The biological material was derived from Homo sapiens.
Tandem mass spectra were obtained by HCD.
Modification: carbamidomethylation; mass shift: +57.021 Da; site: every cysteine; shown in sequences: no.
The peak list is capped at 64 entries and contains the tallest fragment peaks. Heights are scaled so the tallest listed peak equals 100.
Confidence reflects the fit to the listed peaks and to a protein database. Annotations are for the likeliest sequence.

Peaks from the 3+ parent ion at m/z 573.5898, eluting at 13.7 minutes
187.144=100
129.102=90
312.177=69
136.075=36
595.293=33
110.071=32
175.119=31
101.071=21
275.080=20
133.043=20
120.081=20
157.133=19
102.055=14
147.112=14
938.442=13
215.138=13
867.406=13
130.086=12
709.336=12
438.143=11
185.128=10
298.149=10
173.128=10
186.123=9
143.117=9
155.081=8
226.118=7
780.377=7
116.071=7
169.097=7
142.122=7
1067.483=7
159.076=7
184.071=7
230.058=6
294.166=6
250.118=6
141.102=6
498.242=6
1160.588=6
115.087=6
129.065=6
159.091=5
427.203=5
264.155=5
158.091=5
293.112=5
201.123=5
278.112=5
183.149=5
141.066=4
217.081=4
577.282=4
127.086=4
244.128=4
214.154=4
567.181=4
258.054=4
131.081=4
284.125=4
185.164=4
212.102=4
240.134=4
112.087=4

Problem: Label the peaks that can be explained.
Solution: 175.119 = y1 | 312.177 = y2 | 427.203 = y3 | 498.242 = y4 | 595.293 = y5 | 298.149 = y5^2+ | 709.336 = y6 | 780.377 = y7 | 867.406 = y8 | 938.442 = y9 | 1067.483 = y10 | 215.138 = b2 | 158.091 = y1-NH3 | 294.166 = y2-H2O | 577.282 = y5-H2O | 187.144 = a2 | 131.081 = int AS-CO | 141.066 = int AS-H2O | 141.102 = int PA-CO | 159.076 = int AS | 169.097 = int PA | 212.102 = int NP | 250.118 = int NY-CO | 275.080 = int CN | 278.112 = int NY | 284.125 = int PAD | 293.112 = int YE | 438.143 = int CNY | 102.055 = Imm-E | 110.071 = Imm-H | 112.087 = Imm-R-NH3 | 133.043 = Imm-C(cam) | 136.075 = Imm-Y

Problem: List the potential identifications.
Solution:
- TICNYEASANPADHR (confident)

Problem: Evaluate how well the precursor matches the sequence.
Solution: m/z calculated: 573.5899. Resulting error: -0.2 ppm.